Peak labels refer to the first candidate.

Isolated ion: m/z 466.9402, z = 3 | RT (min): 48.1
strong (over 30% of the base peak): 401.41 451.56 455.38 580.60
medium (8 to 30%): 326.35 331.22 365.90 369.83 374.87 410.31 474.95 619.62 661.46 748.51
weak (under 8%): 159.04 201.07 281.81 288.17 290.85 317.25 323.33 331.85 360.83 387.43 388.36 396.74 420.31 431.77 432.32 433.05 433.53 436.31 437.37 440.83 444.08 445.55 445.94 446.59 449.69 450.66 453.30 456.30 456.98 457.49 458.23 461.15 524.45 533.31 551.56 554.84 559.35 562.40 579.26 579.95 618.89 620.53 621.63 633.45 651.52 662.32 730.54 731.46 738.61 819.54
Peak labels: 290.85 y2++; 326.35 y3++; 331.22 b3++; 365.90 b4-H2O++; 369.83 y4++; 374.87 b4++; 401.41 b5-H2O++; 410.31 b5++; 420.31 b1+; 451.56 y1+; 474.95 b6++; 562.40 y2-H2O+; 580.60 y2+; 651.52 y3+; 661.46 b3+; 662.32 b3+ iso1; 730.54 b4-H2O+; 738.61 y4+; 748.51 b4+; 819.54 b5+
Matches:
1. [TMTpro]-DLQSAEK[TMTpro]	99%
Chemical formula: C48[13C]14H105N11[15N]4O20
Theoretical neutral mass: 1397.8011 Da
Precursor mass error: -1.7 ppm
Organism: Mus musculus
Precursor neutral mass: 1397.799 Da
Residues whose order the peaks leave open: L2-Q3

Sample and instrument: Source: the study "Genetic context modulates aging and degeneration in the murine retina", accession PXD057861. The biological source of the sample is Mus musculus. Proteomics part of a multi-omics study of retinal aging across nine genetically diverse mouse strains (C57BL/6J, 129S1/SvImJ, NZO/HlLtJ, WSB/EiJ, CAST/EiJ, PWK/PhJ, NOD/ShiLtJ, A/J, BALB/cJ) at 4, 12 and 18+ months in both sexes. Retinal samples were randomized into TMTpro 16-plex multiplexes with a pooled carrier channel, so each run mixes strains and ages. Protein digestion was performed with trypsin. Tandem mass spectra were obtained on Orbitrap Eclipse by means of CID fragmentation. Low-resolution MS/MS; allow 0.5 m/z on fragment masses.